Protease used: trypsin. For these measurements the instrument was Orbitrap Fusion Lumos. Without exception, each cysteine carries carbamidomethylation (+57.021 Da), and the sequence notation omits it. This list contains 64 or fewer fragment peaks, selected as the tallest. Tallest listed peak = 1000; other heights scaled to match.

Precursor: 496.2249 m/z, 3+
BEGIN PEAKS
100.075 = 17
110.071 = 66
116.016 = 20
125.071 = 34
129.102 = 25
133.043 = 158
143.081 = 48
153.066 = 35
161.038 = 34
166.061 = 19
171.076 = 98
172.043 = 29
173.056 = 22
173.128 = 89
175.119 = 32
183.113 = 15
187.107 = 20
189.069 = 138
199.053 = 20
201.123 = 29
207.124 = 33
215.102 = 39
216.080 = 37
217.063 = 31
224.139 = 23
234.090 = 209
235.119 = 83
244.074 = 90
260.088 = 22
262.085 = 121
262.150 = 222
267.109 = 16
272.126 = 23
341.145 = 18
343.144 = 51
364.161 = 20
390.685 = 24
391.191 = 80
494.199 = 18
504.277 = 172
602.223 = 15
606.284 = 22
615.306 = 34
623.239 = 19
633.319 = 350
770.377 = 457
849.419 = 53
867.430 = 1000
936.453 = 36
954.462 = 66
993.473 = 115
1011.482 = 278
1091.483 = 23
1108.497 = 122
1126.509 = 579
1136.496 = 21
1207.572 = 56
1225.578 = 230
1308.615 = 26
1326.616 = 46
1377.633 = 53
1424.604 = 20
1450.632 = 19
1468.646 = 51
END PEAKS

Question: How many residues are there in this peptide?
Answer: Residues: 13.

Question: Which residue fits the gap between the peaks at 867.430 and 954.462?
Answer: With a residue mass of 87.032, serine (S) matches the gap of 87.032.

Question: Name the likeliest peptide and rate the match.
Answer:
1. CTVDGSPHELESR (confidence 0.99)

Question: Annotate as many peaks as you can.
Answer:
* 110.071 = H immonium
* 133.043 = a1
* 173.056 = int. DG
* 173.128 = int. TV-CO
* 175.119 = y1
* 183.113 = int. TV-H2O
* 187.107 = int. VD-CO
* 201.123 = int. TV
* 207.124 = int. PH-CO
* 215.102 = int. VD
* 234.090 = a2
* 235.119 = int. PH
* 244.074 = b2-H2O
* 260.088 = int. DGS
* 262.085 = b2
* 262.150 = y2
* 267.109 = int. HE
* 343.144 = b3-H2O
* 364.161 = int. PHE
* 391.191 = y3
* 504.277 = y4
* 602.223 = b6-H2O
* 606.284 = int. PHELE
* 615.306 = y5-H2O
* 633.319 = y5
* 770.377 = y6
* 849.419 = y7-H2O
* 867.430 = y7
* 936.453 = y8-H2O
* 954.462 = y8
* 993.473 = y9-H2O
* 1011.482 = y9
* 1108.497 = y10-H2O
* 1126.509 = y10
* 1207.572 = y11-H2O
* 1225.578 = y11
* 1308.615 = y12-H2O
* 1326.616 = y12

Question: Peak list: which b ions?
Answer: b2.

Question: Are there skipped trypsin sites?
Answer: Zero missed sites.

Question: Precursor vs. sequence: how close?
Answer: Using the theoretical m/z of 496.2245, one obtains an error of +0.7 ppm.